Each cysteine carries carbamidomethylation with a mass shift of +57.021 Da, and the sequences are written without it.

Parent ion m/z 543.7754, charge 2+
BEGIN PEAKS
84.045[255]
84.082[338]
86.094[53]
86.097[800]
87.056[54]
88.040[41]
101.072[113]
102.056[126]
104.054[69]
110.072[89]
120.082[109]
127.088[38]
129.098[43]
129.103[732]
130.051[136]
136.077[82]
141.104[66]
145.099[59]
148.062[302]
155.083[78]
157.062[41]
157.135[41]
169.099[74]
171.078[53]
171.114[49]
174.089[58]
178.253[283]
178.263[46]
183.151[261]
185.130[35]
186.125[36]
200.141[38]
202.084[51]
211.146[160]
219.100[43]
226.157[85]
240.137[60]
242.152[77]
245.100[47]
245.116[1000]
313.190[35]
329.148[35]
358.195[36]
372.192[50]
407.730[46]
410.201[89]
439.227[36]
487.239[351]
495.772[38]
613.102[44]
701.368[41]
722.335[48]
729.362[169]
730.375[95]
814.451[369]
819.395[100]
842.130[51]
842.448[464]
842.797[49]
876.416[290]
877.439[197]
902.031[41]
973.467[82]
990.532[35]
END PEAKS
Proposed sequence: not identified

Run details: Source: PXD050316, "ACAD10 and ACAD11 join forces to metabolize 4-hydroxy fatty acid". The sample is from Homo sapiens. Conditions of this sample: material: cell lysate affinity pull-down; extract: anti-HA pull-down. The sample was digested using Glu-C. Acquisition: HCD on Orbitrap Fusion Lumos.